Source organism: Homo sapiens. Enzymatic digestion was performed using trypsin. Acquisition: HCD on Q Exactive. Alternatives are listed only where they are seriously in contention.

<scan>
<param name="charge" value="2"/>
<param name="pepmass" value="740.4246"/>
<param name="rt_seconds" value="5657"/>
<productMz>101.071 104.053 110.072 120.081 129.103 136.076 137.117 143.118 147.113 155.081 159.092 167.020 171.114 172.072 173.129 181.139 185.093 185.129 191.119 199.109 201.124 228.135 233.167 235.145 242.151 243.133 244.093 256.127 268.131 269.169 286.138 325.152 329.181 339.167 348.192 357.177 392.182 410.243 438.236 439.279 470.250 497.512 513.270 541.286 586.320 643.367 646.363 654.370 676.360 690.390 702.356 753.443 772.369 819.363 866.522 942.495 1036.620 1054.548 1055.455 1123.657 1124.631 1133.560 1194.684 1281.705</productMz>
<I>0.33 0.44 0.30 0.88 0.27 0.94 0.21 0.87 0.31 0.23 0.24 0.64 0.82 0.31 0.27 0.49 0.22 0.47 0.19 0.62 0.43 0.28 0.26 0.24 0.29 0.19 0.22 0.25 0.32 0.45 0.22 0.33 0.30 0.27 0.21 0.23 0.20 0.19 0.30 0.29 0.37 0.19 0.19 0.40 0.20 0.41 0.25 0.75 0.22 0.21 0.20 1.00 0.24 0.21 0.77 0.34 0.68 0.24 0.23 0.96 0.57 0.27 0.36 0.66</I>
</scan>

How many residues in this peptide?
Residues: 15.

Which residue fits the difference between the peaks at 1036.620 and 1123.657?
The match is serine (S): gap 87.037, residue mass 87.032.

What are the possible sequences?
TPSASGLLVLASAMR[+6.0201]
Chance of being right: 90%

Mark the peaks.
m/z 104.053: M immonium
m/z 171.114: a(2)
m/z 181.139: y(1)
m/z 199.109: b(2)
m/z 256.127: PSA internal
m/z 268.131: b(3)-H2O
m/z 286.138: b(3)
m/z 329.181: a(4)
m/z 339.167: b(4)-H2O
m/z 357.177: b(4)
m/z 470.250: y(4)
m/z 513.270: PSASGL internal
m/z 541.286: y(5)
m/z 654.370: y(6)
m/z 753.443: y(7)
m/z 866.522: y(8)
m/z 1036.620: y(10)
m/z 1123.657: y(11)
m/z 1194.684: y(12)

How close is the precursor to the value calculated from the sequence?
Theoretical m/z 740.4184; mass error +8.4 ppm.

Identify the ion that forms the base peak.
At m/z 753.443 the ion is y(7), which denotes the last 7 residues (VLASAMR), charge 1+.